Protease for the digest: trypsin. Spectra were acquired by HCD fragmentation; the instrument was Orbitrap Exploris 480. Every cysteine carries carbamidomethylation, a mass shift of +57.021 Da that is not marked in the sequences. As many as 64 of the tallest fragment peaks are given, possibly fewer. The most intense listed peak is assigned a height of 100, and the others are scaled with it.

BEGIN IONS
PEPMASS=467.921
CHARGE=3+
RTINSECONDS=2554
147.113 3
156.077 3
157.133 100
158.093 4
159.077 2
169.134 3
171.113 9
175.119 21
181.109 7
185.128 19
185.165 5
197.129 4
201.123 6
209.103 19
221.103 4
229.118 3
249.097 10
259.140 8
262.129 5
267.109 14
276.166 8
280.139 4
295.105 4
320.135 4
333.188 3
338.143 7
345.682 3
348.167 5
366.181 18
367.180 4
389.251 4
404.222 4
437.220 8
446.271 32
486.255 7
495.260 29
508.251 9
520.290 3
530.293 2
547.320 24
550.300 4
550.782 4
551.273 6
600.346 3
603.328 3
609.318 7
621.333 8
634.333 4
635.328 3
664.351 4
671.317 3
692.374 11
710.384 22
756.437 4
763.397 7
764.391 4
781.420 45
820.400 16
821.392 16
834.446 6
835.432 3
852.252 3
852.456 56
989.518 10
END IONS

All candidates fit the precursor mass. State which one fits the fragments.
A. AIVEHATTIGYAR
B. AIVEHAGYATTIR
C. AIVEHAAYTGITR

C, sequence AIVEHAAYTGITR. The number of matched b and y ions is 9 for A, 10 for B and 15 for C.

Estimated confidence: 0.99
Fragment annotation: 157.133 a2 | 158.093 y1-NH3 | 159.077 internal TG | 171.113 internal GI | 175.119 y1 | 181.109 internal HA-CO | 185.128 b2 | 201.123 internal VE-CO | 209.103 internal HA | 229.118 internal VE | 249.097 internal EH-H2O | 259.140 y2-NH3 | 267.109 internal EH | 276.166 y2 | 280.139 internal HAA | 389.251 y3 | 446.271 y4 | 486.255 y9-H2O(2+) | 495.260 y9(2+) | 530.293 y5-NH3 | 547.320 y5 | 550.300 b5 | 550.782 y10-H2O(2+) | 551.273 y10-NH3(2+) | 603.328 b6-H2O | 609.318 y11(2+) | 621.333 b6 | 692.374 b7 | 710.384 y6 | 764.391 y7-NH3 | 781.420 y7 | 834.446 y8-H2O | 835.432 y8-NH3 | 852.456 y8 | 989.518 y9